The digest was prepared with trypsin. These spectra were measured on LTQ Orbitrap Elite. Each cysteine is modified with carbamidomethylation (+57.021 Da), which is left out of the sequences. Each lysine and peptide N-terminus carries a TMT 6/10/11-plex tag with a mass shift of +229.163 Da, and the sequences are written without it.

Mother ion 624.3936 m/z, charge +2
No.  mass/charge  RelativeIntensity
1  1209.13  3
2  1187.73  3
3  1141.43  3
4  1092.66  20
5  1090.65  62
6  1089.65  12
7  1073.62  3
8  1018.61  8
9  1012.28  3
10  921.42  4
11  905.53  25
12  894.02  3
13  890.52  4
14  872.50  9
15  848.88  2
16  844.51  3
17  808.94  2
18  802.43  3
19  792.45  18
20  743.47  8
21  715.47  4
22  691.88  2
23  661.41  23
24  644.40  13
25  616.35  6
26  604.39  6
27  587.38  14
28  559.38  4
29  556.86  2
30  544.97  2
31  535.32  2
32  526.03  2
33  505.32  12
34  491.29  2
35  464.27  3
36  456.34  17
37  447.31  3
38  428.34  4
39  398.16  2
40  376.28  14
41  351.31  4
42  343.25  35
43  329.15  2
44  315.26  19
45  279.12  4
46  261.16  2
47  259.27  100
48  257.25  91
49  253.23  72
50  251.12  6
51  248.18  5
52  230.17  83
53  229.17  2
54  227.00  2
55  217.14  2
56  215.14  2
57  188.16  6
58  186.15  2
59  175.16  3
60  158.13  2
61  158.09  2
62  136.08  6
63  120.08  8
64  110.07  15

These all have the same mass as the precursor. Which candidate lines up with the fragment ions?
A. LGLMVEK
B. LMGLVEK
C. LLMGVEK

Candidate C, LLMGVEK.

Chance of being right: 0.99
Peaks accounted for:
376.28,y1+
505.32,y2+
604.39,y3+
661.41,y4+
792.45,y5+
905.53,y6+
343.25,b1+
456.34,b2+
587.38,b3+
644.40,b4+
743.47,b5+
872.50,b6+
315.26,a1+
428.34,a2+
559.38,a3+
715.47,a5+
844.51,a6+
230.17,tag ion